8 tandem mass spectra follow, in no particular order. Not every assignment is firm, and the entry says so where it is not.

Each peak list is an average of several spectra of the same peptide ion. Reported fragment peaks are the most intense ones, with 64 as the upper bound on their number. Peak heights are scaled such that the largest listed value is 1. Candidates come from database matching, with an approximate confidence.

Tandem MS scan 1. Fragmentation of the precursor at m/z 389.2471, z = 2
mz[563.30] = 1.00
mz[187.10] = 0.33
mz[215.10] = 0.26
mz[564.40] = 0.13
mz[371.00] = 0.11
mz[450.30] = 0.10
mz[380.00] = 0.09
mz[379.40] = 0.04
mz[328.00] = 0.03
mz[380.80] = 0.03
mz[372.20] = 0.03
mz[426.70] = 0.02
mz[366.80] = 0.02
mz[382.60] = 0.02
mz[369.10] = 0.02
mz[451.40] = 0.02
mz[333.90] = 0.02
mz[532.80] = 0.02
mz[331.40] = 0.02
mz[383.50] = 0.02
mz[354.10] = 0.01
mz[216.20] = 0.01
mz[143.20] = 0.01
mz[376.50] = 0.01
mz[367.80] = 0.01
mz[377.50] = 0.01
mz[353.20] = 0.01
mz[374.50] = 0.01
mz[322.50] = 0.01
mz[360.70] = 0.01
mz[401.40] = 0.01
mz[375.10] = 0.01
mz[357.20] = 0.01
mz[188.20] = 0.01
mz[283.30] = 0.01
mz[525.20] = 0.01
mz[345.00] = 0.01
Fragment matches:
y5+: 563.30
a2+: 187.10
b2+: 215.10
y5+ 13C: 564.40
y4+: 450.30
parent-H2O++: 380.00
b3+: 328.00
y4+ 13C: 451.40
Match: TLLGFVK 75%; anything else 25%

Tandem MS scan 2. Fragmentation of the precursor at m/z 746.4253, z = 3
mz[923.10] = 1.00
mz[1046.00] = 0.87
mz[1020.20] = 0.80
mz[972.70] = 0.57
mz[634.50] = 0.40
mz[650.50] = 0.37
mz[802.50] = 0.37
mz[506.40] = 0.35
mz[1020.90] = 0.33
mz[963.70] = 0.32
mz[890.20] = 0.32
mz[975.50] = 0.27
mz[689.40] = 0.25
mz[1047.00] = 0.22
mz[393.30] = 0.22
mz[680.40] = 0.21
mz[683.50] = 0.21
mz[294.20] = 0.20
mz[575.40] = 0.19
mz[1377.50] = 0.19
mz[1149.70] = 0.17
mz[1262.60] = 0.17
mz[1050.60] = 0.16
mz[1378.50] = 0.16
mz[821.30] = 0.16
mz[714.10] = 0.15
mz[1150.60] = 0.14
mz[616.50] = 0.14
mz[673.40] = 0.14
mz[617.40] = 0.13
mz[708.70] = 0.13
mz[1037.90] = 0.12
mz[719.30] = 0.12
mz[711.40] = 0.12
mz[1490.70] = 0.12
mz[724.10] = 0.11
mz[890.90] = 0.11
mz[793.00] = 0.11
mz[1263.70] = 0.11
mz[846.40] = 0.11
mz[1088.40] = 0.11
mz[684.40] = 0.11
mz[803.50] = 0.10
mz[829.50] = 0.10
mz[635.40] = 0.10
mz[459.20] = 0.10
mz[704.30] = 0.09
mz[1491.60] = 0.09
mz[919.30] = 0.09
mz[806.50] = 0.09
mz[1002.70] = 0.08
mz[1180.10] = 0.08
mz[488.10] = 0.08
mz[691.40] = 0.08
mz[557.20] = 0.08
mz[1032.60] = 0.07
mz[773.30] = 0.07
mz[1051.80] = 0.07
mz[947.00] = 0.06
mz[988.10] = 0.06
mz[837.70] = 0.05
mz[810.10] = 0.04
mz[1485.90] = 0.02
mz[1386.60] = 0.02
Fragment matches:
b16++: 923.10
b18++: 1046.00
y17++: 1020.20
b17++: 972.70
y5+: 634.50
b14++: 802.50
y4+: 506.40
y16++: 963.70
y15++: 890.20
y8+: 975.50
b12++: 689.40
y3+: 393.30
b12-H2O++: 680.40
y2+: 294.20
b10++: 575.40
b10+: 1149.70
b11+: 1262.60
b9+: 1050.60
b7+: 821.30
b10+ 13C: 1150.60
b13+: 1490.70
b11+ 13C: 1263.70
y14++: 846.40
y5+ 13C: 635.40
b4+: 459.20
b13+ 13C: 1491.60
b9-H2O+: 1032.60
y13-H2O++: 773.30
y14-H2O++: 837.70
Match: VVLFSQFTQVLDILQLVM(ox)K 99%
Bonds covered: 15 of 18

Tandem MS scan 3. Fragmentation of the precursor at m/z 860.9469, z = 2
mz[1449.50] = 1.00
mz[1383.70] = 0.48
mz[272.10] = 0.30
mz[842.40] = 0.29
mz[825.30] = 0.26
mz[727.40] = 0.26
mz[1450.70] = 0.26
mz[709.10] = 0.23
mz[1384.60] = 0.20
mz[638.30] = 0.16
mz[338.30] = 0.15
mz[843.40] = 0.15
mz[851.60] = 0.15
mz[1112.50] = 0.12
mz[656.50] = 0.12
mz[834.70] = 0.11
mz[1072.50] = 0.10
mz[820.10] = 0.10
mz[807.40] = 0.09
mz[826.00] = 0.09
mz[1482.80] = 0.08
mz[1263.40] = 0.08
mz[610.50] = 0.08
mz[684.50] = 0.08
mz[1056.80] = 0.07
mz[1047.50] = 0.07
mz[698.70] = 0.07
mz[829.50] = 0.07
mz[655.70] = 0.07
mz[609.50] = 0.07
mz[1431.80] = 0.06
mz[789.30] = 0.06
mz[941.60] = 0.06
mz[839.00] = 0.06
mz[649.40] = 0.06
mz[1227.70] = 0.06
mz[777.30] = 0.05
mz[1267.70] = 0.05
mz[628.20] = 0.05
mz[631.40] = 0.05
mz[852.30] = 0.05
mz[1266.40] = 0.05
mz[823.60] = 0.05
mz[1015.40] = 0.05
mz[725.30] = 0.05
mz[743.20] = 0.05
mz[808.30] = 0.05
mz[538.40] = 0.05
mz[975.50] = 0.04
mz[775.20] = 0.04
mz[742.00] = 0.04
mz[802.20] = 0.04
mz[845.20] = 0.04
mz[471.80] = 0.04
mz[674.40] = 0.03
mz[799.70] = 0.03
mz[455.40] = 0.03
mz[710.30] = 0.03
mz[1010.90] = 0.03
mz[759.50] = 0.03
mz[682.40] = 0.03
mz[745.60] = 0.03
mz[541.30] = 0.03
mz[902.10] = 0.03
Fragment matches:
b14+: 1449.50
y13+: 1383.70
y2+: 272.10
b14+ 13C: 1450.70
y13+ 13C: 1384.60
b3+: 338.30
y10+: 1072.50
y14+: 1482.80
b10+: 1047.50
b14-H2O+: 1431.80
y7+: 789.30
b6+: 649.40
b6-H2O+: 631.40
y9+: 1015.40
y14++: 742.00
y6+: 674.40
Match: THVPTIGIIDTDADPR 99%
Bonds covered: 7 of 15

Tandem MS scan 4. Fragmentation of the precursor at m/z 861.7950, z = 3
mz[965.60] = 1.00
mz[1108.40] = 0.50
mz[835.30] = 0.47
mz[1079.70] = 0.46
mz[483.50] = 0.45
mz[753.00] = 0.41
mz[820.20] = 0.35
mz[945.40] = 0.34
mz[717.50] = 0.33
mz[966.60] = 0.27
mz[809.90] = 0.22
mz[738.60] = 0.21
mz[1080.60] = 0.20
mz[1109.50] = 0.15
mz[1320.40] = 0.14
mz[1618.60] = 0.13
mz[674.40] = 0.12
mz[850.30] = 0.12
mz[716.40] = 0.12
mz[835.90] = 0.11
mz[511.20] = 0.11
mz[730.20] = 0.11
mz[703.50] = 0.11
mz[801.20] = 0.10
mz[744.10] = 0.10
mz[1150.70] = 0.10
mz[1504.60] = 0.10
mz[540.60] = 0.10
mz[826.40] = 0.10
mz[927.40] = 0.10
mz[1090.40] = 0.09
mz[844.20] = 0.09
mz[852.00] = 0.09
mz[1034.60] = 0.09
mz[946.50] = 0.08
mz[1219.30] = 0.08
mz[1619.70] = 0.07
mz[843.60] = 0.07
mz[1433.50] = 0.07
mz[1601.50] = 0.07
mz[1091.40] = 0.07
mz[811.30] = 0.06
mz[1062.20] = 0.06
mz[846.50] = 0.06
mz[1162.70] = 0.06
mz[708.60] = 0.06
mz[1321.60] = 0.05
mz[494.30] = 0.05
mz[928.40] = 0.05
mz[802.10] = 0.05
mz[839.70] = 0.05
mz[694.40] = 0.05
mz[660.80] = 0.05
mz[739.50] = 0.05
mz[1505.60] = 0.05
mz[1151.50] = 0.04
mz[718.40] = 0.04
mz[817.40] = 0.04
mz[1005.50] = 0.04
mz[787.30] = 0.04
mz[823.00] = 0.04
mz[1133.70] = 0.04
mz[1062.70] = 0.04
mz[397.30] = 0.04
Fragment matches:
y9+: 965.60
b9+: 1108.40
y10+: 1079.70
y9++: 483.50
b13++: 753.00
y15++: 820.20
b8+: 945.40
b12++: 717.50
y9+ 13C: 966.60
b14++: 809.90
y14++: 738.60
y10+ 13C: 1080.60
b9+ 13C: 1109.50
b11+: 1320.40
b14+: 1618.60
b6+: 716.40
b13-H2O++: 744.10
y11+: 1150.70
b13+: 1504.60
y10++: 540.60
b8-H2O+: 927.40
b9-H2O+: 1090.40
b8+ 13C: 946.50
b22++: 1219.30
b14+ 13C: 1619.70
b12+: 1433.50
b21++: 1162.70
b11+ 13C: 1321.60
b11++: 660.80
b13+ 13C: 1505.60
y11+ 13C: 1151.50
b7+: 817.40
y11-NH3+: 1133.70
y10-NH3+: 1062.70
Match: VPDEFQTQYPDIANPPTLILALK 90%
Bonds covered: 10 of 22

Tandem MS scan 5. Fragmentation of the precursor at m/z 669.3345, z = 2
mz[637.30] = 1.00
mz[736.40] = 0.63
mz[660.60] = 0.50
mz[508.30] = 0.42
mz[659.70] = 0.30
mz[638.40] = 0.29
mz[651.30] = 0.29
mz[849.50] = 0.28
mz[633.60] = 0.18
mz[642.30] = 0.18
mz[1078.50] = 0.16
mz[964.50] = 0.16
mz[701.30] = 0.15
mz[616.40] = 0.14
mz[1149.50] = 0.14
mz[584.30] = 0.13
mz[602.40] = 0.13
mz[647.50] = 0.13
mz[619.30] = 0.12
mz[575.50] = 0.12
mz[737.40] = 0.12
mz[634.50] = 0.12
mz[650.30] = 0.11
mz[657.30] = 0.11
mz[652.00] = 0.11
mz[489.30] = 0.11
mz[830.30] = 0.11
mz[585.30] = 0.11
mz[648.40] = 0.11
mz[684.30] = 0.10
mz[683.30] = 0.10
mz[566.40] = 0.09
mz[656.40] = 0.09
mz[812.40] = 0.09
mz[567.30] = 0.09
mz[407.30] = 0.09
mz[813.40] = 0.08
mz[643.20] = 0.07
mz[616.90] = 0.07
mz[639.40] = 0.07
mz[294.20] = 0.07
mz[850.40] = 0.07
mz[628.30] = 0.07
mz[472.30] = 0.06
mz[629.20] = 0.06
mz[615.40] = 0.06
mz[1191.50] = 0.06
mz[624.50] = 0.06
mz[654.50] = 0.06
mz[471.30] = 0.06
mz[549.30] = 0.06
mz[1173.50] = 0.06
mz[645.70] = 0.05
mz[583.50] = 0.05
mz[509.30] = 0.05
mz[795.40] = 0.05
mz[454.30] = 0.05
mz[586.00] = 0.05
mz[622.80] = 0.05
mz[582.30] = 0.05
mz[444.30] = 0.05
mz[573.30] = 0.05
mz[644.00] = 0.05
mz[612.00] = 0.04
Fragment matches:
y5+: 637.30
y6+: 736.40
parent-H2O++: 660.60
y4+: 508.30
y5+ 13C: 638.40
y7+: 849.50
y9+: 1078.50
y8+: 964.50
b7+: 701.30
y10+: 1149.50
b6-H2O+: 584.30
b6+: 602.40
y5-H2O+ or y11++: 619.30
y10++: 575.50
y6+ 13C: 737.40
b5+: 489.30
b8+: 830.30
b7-NH3+: 684.30
b7-H2O+: 683.30
y10-H2O++: 566.40
b8-H2O+: 812.40
y3+: 407.30
y2+: 294.20
y7+ 13C: 850.40
b5-NH3+: 472.30
b11+: 1191.50
b5-H2O+: 471.30
b11-H2O+: 1173.50
y4+ 13C: 509.30
Match: TSANDLVETLM(ox)K 99%
Bonds covered: 10 of 11

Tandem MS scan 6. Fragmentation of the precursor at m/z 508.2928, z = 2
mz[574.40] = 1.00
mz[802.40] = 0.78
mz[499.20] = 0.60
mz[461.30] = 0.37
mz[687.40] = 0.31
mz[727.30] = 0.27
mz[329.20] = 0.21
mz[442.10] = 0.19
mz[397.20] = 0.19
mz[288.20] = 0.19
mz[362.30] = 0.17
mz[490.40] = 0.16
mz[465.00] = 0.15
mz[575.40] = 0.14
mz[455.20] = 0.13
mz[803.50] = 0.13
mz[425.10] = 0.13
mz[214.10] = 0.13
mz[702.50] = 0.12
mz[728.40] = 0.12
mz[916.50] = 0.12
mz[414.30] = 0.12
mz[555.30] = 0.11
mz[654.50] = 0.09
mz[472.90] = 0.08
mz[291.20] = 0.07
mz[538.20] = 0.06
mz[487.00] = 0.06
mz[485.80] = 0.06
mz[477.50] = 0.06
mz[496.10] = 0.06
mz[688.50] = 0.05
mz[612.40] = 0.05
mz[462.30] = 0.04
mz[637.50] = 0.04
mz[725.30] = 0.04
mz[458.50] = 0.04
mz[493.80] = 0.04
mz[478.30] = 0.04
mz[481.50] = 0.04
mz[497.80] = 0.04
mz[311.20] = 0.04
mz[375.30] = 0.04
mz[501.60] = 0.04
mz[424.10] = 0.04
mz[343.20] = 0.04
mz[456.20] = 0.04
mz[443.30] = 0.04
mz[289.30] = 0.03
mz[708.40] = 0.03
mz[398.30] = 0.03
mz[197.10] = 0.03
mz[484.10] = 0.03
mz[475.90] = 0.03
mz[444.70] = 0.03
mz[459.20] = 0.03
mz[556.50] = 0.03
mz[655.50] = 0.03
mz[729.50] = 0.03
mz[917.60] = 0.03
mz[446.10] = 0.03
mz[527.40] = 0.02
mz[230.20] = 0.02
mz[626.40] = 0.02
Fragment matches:
y6+: 574.40
y8+: 802.40
parent-H2O++: 499.20
y5+: 461.30
y7+: 687.40
b3+: 329.20
b4+: 442.10
y4+: 362.30
y6+ 13C: 575.40
y8+ 13C: 803.50
b4-NH3+: 425.10
b2+: 214.10
y9+: 916.50
a4+: 414.30
b5+: 555.30
b6+: 654.50
y3+: 291.20
b5-NH3+: 538.20
y7+ 13C: 688.50
y5+ 13C: 462.30
b7+: 725.30
b3-H2O+: 311.20
b4-H2O+: 424.10
b7-NH3+: 708.40
b2-NH3+: 197.10
b6+ 13C: 655.50
y9+ 13C: 917.60
Match: VNDIIVAGSK 99%
Bonds covered: 7 of 9

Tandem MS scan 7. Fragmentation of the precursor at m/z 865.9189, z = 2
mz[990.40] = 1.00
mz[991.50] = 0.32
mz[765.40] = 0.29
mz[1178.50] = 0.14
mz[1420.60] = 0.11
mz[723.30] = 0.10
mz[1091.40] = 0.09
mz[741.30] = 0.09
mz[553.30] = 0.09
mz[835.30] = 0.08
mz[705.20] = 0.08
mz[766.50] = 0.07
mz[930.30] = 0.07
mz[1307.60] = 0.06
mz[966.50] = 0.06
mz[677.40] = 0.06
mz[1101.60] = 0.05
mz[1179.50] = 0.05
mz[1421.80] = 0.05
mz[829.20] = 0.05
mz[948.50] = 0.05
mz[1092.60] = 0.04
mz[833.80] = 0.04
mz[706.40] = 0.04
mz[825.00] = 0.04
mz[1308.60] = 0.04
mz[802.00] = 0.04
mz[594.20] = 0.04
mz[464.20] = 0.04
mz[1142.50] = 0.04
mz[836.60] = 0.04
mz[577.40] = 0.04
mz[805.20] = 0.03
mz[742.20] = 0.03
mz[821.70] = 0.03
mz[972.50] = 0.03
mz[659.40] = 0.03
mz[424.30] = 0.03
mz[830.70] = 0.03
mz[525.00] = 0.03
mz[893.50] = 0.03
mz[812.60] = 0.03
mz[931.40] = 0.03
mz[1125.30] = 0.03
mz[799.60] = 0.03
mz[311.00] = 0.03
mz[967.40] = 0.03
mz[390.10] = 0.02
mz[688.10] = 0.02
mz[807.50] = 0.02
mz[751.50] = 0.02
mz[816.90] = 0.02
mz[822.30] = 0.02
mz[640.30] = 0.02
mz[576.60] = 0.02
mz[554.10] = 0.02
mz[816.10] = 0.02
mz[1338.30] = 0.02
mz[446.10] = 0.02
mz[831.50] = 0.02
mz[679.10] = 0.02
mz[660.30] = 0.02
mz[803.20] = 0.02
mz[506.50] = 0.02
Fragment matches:
y10+: 990.40
y10+ 13C: 991.50
y7+: 765.40
y12+: 1178.50
y14+: 1420.60
b6-H2O+: 723.30
y11+: 1091.40
b6+: 741.30
b4+: 553.30
y7+ 13C: 766.50
y13+: 1307.60
b9+: 966.50
y12+ 13C: 1179.50
b9-H2O+: 948.50
y11+ 13C: 1092.60
y13+ 13C: 1308.60
b6+ 13C: 742.20
y10-H2O+: 972.50
b3+: 424.30
y9+: 893.50
b2+: 311.00
b9+ 13C: 967.40
b5+: 640.30
Match: YM(ox)LESTPGAPYGSTLK 99%
Bonds covered: 7 of 15

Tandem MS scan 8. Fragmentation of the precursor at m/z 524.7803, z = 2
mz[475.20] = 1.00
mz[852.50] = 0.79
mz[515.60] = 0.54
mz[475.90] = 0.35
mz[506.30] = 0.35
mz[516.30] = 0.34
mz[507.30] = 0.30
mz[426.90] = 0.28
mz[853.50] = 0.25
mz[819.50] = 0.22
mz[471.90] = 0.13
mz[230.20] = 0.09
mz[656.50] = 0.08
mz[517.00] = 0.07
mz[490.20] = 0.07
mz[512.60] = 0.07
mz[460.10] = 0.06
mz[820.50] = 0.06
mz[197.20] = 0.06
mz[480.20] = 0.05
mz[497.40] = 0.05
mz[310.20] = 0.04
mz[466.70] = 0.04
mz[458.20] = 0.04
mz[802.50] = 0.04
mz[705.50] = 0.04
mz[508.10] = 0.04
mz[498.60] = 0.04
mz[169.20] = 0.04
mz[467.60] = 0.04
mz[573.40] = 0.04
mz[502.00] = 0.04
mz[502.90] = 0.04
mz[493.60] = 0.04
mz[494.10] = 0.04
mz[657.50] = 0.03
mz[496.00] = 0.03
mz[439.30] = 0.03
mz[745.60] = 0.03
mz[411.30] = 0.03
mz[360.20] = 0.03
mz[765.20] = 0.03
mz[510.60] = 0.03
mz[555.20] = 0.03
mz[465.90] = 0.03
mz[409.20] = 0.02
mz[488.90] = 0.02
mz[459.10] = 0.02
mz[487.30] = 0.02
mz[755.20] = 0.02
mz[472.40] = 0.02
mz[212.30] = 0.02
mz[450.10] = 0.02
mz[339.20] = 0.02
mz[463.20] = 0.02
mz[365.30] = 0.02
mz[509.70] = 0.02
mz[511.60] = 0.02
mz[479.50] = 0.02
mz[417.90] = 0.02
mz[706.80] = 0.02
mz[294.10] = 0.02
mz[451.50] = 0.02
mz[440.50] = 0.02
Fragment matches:
y8++: 475.20
y7+: 852.50
parent-H2O++: 515.60
y7++: 426.90
y7+ 13C: 853.50
y5+: 656.50
b2+: 197.20
a2+: 169.20
y5+ 13C: 657.50
b7+: 745.60
Match: VPPVTNHER 98%
Bonds covered: 4 of 8

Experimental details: Biological source: Schizosaccharomyces pombe. Frag. method: CID. Fragment m/z values are accurate only to about 0.5.